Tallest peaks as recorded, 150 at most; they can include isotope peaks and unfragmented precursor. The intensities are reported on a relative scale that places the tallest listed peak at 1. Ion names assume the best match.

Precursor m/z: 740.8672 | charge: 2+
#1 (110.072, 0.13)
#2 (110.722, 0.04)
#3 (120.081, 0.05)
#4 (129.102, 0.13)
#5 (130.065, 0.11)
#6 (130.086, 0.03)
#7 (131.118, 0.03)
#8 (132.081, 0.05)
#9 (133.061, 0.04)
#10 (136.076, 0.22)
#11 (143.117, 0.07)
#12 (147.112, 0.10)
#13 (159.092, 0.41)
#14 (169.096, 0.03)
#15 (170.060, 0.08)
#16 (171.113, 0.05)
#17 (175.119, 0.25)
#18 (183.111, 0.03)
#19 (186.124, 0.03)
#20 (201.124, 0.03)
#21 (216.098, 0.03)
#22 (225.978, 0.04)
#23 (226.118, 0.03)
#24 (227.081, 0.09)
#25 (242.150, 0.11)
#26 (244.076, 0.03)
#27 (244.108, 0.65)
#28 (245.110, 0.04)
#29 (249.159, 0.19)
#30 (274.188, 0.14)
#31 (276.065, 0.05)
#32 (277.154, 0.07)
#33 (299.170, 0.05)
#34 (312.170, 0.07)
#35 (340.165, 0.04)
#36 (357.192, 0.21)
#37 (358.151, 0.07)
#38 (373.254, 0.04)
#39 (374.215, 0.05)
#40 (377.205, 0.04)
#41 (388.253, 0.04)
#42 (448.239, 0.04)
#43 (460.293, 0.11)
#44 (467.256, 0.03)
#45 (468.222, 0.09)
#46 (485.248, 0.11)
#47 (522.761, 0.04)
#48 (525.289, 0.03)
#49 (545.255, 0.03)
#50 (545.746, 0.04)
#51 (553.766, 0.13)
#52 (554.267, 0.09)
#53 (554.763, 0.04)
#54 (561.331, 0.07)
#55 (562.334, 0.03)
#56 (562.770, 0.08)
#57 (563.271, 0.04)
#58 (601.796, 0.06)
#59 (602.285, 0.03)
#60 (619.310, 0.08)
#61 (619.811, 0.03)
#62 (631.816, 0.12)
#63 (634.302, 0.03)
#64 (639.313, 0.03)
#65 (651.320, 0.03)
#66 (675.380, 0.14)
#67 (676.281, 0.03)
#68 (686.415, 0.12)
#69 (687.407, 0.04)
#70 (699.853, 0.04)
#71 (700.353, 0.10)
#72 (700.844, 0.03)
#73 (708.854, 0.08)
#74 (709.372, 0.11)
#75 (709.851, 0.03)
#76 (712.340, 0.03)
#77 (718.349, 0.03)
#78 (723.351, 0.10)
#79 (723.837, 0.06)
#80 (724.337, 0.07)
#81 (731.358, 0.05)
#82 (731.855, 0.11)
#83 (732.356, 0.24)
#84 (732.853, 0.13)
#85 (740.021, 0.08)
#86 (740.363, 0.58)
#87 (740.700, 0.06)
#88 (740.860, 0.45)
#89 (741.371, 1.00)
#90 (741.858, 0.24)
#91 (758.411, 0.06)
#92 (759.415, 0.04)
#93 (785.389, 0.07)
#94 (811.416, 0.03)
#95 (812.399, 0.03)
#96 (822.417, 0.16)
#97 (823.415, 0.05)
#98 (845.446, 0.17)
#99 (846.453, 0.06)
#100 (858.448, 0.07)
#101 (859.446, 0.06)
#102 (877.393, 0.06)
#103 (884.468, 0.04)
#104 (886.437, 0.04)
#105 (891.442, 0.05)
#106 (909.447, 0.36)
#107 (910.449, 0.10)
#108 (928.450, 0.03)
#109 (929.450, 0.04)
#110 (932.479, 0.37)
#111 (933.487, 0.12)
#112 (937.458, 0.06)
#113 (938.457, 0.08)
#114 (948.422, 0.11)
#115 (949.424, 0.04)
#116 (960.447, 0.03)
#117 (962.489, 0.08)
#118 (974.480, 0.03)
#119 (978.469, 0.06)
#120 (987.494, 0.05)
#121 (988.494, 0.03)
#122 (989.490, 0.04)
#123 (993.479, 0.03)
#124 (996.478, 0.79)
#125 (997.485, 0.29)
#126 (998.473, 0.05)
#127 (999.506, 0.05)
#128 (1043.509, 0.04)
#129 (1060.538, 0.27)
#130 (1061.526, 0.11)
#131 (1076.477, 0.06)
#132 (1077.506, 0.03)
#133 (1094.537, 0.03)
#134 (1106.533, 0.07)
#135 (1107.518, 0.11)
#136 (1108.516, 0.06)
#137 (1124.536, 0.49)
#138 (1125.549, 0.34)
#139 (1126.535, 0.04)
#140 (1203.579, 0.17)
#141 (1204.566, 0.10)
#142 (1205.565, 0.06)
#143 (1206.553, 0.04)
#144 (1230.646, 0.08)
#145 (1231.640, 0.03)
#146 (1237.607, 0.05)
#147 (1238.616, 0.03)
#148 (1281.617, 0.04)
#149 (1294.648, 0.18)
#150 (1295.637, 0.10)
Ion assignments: 175.119 y1, 274.188 y2, 373.254 y3, 460.293 y4, 561.331 y5, 675.380 y6, 822.417 y7, 909.447 y8, 996.478 y9, 1124.536 y10, 562.770 y10++, 1237.607 y11, 619.310 y11++, 1294.648 y12, 244.108 b2, 357.192 b3, 485.248 b4, 758.411 y7-CH4SO, 845.446 y8-CH4SO, 891.442 y8-H2O, 932.479 y9-CH4SO, 978.469 y9-H2O, 1060.538 y10-CH4SO, 1106.533 y10-H2O, 1107.518 y10-NH3, 553.766 y10-H2O++, 1230.646 y12-CH4SO, 639.313 y12-NH3++, 468.222 b4-NH3, 731.855 parent-H2O++, 732.356 parent-NH3++, 740.860 parent++, 143.117 int. GI-CO, 171.113 int. GI, 216.098 int. QS, 242.150 int. IQ, 299.170 int. GIQ, 159.092 imm W, 245.110 b2 isotope, 554.267 y10-H2O++ isotope, 562.334 y5 isotope, 563.271 y10++ isotope, 619.811 y11++ isotope, 732.853 parent-NH3++ isotope, 759.415 y7-CH4SO isotope, 823.415 y7 isotope, 846.453 y8-CH4SO isotope, 910.449 y8 isotope, 933.487 y9-CH4SO isotope, 997.485 y9 isotope, 1108.516 y10-NH3 isotope, 1231.640 y12-CH4SO isotope, 1238.616 y11 isotope
Top hit: WGIQSSM[+15.9949]NTSVVR, probability 99%
Formula: C62H101N19O21S; Calculated monoisotopic mass: 1479.7140 Da; Residues whose order the peaks leave open: none
Another precursor seems to contribute: YLSEEGDPVLTEK, charge 2, m/z 740.37; its peaks: 147.112 y1, 277.154 b2, 377.205 y3, 987.494 y9, 1203.579 y11, 1204.566 b11

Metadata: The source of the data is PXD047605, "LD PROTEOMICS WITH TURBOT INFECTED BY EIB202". The sample was taken from Scophthalmus maximus. The sample: material: liver lipid droplets; time: 48 hours post-injection; treatment: PBS injection (control). The protease here was trypsin. Recorded with HCD fragmentation (instrument: Q Exactive HF).